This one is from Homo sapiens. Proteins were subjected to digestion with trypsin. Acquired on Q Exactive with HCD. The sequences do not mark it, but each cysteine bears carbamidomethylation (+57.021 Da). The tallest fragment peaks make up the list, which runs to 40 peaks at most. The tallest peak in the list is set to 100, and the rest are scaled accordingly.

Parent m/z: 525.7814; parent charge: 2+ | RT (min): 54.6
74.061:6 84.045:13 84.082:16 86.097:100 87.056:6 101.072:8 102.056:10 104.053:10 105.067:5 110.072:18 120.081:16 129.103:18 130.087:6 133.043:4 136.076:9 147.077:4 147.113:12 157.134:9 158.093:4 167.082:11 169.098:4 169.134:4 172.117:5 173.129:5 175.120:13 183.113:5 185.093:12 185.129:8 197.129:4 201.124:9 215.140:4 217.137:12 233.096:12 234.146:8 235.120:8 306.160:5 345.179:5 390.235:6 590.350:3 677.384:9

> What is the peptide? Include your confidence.
EMISSLGVSK
Probability correct: 0.99

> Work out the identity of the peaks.
84.05 -> Imm-E-H2O | 84.08 -> Imm-K-NH3 | 86.10 -> Imm-L/I | 102.06 -> a1 | 104.05 -> Imm-M | 129.10 -> y1-H2O | 130.09 -> y1-NH3 | 147.11 -> y1 | 173.13 -> internal IS-CO | 183.11 -> internal IS-H2O | 201.12 -> internal IS | 233.10 -> a2 | 234.15 -> y2 | 345.18 -> internal SSLG | 390.24 -> y4 | 590.35 -> y6 | 677.38 -> y7

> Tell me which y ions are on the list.
y1, y2, y4, y6 and y7.

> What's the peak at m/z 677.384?
The ion y7 accounts for m/z 677.384: the last 7 residues (SSLGVSK), charge 1+.

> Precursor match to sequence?
+5.3 ppm, based on a calculated m/z of 525.7786.